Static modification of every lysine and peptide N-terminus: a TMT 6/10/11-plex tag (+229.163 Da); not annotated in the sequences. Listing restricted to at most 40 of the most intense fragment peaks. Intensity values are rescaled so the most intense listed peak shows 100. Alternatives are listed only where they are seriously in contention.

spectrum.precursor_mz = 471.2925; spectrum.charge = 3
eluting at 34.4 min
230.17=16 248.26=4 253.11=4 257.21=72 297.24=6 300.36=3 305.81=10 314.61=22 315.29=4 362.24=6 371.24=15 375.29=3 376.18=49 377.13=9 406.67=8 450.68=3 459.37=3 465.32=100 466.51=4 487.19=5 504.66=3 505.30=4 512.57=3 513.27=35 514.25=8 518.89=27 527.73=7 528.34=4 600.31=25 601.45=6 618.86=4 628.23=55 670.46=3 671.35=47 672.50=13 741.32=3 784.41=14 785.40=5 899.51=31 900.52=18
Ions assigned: 376.18 y1 | 513.27 y2 | 257.21 y2(2+) | 628.23 y3 | 314.61 y3(2+) | 741.32 y4 | 371.24 y4(2+) | 406.67 y5(2+) | 487.19 b3 | 600.31 b4 | 671.35 b5 | 784.41 b6 | 899.51 b7 | 518.89 b8(2+) | 362.24 y4-H2O(2+) | 465.32 precursor-H2O(3+) | 377.13 y1 13C | 514.25 y2 13C | 601.45 b4 13C | 672.50 b5 13C | 785.40 b6 13C | 900.52 b7 13C
Best hit: LSGLALDHK (high)
Mods: only the fixed ones | Chemical formula: C58[13C]8H112N14[15N]2O17 | Calculated monoisotopic mass: 1410.8600 Da | Error: -3.1 ppm | Explained intensity: 87% | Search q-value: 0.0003 | Taxon: Homo sapiens | Observed mass: 1410.856 Da

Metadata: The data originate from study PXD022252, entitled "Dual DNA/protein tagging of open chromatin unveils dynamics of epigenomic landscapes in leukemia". The sample was taken from Homo sapiens. Experimental condition: material: nuclear lysate; extract: streptavidin enrichment of biotin-tagged chromatin proteins. The peptides come from proteins digested with trypsin. The fragmentation method was CID, and the measurements were made on LTQ Orbitrap. Fragment m/z values are accurate only to about 0.5.